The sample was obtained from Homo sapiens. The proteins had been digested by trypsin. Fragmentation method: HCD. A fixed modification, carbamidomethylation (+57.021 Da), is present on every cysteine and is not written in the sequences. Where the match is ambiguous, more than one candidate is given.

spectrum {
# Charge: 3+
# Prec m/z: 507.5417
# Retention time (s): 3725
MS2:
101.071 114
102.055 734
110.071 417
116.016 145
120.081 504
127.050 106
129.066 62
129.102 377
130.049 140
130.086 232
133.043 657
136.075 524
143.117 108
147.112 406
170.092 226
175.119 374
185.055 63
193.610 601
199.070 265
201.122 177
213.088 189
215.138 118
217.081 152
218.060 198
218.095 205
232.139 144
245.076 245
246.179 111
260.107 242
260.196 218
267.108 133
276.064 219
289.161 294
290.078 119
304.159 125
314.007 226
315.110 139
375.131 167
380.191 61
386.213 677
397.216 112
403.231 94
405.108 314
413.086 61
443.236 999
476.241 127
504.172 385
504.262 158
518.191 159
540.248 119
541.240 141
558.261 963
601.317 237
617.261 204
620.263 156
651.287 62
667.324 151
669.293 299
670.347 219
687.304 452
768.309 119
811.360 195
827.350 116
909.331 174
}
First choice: VCDELGCEN[Deamidated]GPGGR
Confidence: confident, 99%
Modifications: deamidation on N9
Calculated monoisotopic mass: 1519.6031 Da
Mass error: +0.1 ppm
Explained intensity: 48%
Bond coverage: 11 of 13
Species: Homo sapiens
Measured neutral mass: 1519.603 Da
Peak assignments: y5 at 443.236, y6 at 558.261, imm. E at 102.055, y4 at 386.213, imm. C(cam) at 133.043, y4^2 at 193.610, y7 at 687.304, b4 at 504.172, y1 at 175.119, internal-CDE at 405.108, y7-H2O at 669.293, y3 at 289.161, b2 at 260.107, b5 at 617.261, b3 at 375.131, internal-CDEL at 518.191, y2 at 232.139, y6-NH3 at 541.240